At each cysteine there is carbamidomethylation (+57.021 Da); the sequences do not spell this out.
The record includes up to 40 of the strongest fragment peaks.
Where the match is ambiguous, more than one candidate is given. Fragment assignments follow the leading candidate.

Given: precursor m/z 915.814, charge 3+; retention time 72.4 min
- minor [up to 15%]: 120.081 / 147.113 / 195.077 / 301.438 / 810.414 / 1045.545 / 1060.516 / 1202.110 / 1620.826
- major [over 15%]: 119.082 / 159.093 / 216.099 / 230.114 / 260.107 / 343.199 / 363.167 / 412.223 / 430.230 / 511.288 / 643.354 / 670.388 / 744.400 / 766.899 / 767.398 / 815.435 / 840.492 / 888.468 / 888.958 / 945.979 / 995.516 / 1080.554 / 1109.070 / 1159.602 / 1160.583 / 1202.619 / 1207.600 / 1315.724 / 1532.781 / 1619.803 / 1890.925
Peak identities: y1 at 147.113; y6 at 744.400; y7 at 815.435; y9 at 1045.545; y10 at 1159.602; y13 at 1532.781; y13(2+) at 766.899; y14 at 1619.803; y14(2+) at 810.414; y16(2+) at 888.468; y17 at 1890.925; y17(2+) at 945.979; y18(2+) at 995.516; y20(2+) at 1080.554; y21(2+) at 1109.070; y23(2+) at 1202.110; b2 at 230.114; b3 at 343.199; b4 at 430.230; b7 at 643.354; b4-18 at 412.223; b5-18 at 511.288; y13(2+) 13C at 767.398; y23(2+) 13C at 1202.619
Rank 1: TQLSVGGLVN[Deamidated]GVSPYINMVATPENRK [good]
Modifications: deamidation on N10 | Chemical formula: C119H197N33O39S | Bonds covered: 16 of 25 | From protein: chitinase (chia.1, Q7ZVF1) | Position in protein: 93-118 | Precursor neutral mass: 2744.420 Da

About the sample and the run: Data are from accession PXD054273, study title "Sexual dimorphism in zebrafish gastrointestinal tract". Sample species: Danio rerio. Experimental condition: material: gastrointestinal tract. The digest was prepared with trypsin. For these measurements the instrument was Q Exactive HF and fragmentation was done by HCD.